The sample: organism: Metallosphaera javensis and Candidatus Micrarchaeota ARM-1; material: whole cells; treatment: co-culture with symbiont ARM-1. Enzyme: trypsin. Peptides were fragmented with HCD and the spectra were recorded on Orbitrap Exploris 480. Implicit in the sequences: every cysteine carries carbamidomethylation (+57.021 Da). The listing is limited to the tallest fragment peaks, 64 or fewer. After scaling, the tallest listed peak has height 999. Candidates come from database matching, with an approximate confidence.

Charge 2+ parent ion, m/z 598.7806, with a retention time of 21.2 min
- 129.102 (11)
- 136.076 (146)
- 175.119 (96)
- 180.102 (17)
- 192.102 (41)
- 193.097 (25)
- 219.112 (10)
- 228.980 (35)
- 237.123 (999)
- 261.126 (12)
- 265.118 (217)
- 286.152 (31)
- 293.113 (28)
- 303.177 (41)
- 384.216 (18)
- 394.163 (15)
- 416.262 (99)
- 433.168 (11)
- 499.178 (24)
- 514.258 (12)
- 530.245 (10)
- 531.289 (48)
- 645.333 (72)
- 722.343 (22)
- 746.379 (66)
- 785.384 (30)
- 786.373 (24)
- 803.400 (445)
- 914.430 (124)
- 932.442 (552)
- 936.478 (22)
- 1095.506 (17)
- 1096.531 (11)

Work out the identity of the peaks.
{"y1+": 175.119, "y2+": 303.177, "y3+": 416.262, "y4+": 531.289, "y5+": 645.333, "y6+": 746.379, "y7+": 803.400, "y8+": 932.442, "y9+": 1095.506, "b2+": 265.118, "b3+": 394.163, "y2-NH3+": 286.152, "y4-NH3+": 514.258, "y7-H2O+": 785.384, "y7-NH3+": 786.373, "y8-H2O+": 914.430, "b4-H2O+": 433.168, "a2+": 237.123, "int(YE)": 293.113, "imm. Y": 136.076}

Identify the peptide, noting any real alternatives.
TYEGTNDIQR
Probability correct: 0.99